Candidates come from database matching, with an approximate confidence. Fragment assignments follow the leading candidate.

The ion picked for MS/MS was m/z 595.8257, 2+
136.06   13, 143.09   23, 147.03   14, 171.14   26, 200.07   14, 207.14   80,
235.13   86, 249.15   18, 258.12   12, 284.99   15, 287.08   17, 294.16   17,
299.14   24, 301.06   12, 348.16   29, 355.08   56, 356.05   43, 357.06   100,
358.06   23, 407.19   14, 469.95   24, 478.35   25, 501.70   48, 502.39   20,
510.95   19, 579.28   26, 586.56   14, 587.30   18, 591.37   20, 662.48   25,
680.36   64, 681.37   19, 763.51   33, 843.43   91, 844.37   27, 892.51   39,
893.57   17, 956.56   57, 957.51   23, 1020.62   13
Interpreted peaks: 147.03: y1, 294.16: y2, 407.19: y3, 478.35: y4, 591.37: y5, 662.48: y6, 763.51: y7, 892.51: y8, 1020.62: y9, 510.95: y9²⁺, 171.14: b2, 299.14: b3, 143.09: a2, 893.57: y8 13C
Putative peptide: VAQETALAIM(+15.99)K
Assignment confidence: confident
Modified residues: oxidation on M10
Molecular formula: C51H91N13O17S
Mass error: -0.7 ppm
Explained intensity: 25%
Backbone bonds with an ion: 9 of 10
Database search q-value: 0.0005
Protein's organism: Ruminiclostridium cellulolyticum
Neutral mass: 1189.637 Da
Order not fixed by the main ion series: V1-A2

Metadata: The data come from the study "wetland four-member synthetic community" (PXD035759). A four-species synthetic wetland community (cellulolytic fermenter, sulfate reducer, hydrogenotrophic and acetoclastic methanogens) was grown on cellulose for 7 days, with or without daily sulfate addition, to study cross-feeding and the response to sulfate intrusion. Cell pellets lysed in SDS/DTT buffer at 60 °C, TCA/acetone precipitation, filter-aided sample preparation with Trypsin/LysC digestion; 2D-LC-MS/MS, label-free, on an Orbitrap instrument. The sample was digested using trypsin. Measured on LTQ Orbitrap Elite (HCD). Fragment masses are of low resolution, good to about 0.5 m/z.